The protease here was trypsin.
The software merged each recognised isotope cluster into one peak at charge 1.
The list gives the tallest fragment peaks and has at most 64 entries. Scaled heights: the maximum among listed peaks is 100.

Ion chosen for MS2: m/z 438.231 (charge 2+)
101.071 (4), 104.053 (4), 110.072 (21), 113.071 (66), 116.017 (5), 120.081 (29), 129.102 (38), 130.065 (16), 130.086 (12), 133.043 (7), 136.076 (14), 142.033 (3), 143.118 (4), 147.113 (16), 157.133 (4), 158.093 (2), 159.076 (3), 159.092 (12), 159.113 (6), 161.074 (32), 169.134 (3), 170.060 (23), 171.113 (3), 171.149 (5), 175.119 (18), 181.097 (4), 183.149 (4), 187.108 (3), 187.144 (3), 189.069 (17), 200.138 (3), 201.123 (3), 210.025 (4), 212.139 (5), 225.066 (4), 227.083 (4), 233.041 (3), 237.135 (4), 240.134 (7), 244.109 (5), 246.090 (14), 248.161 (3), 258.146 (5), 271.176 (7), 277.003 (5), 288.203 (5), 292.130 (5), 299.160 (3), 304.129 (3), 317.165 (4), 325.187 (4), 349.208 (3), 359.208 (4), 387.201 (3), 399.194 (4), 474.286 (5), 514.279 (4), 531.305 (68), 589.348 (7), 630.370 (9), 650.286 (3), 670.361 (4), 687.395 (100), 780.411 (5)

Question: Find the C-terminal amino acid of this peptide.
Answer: Arginine, i.e. R.

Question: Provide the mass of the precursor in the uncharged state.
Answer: From (m/z − 1.00728) × 2 we get 874.447 Da.

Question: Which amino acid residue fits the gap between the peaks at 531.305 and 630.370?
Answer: The gap is 99.065, which matches valine (V), residue mass 99.068.

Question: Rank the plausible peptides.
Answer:
1. MGGVWGLR | 98%

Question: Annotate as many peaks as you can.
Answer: y1 = 175.119; y2 = 288.203; y4 = 531.305; y5 = 630.370; y6 = 687.395; b2 = 189.069; b3 = 246.090; y1-NH3 = 158.093; y2-NH3 = 271.176; y4-NH3 = 514.279; y6-NH3 = 670.361; a2 = 161.074; internal GL-CO = 143.118; internal GL = 171.113; internal WG = 244.109; imm(M) = 104.053; imm(W) = 159.092

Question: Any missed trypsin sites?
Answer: None were missed.

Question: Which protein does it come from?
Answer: RIKEN cDNA 4930516K23 gene (4930516K23Rik, V9GXN4), residues 1 to 8.